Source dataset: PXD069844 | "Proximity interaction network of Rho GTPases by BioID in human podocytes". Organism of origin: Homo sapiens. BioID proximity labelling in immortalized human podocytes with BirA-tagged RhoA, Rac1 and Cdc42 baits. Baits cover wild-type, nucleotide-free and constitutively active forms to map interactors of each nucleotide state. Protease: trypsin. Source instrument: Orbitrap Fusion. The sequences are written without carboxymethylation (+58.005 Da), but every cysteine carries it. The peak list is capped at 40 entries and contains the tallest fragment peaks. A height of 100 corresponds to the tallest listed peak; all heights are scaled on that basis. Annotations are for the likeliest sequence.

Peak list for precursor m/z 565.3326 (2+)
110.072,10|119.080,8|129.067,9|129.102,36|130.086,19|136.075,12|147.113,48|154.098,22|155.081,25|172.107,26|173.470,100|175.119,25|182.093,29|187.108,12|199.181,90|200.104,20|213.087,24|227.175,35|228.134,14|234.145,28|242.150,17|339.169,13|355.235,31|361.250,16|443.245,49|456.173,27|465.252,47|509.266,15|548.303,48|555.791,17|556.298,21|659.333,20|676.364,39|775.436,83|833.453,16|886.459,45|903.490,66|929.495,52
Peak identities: y1-H2O 129.102 | y1-NH3 130.086 | y1 147.113 | int VS 187.108 | a2 199.181 | b2 227.175 | int QV 228.134 | y2 234.145 | int LQ 242.150 | b3 355.235 | y8-H2O++ 443.245 | y5 548.303 | y6-NH3 659.333 | y6 676.364 | y7 775.436 | y8-NH3 886.459 | y8 903.490
Ranked matches: {"LLQVQSQVSK": "99%"}
Chemical formula: C49H88N14O16 | Calculated mass: 1128.6503 Da | Explained intensity: 56% | Cleavages seen: 6 of 9 | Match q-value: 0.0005 | Protein match: Nik-related protein kinase (NRK, Q7Z2Y5) | Location: 490-499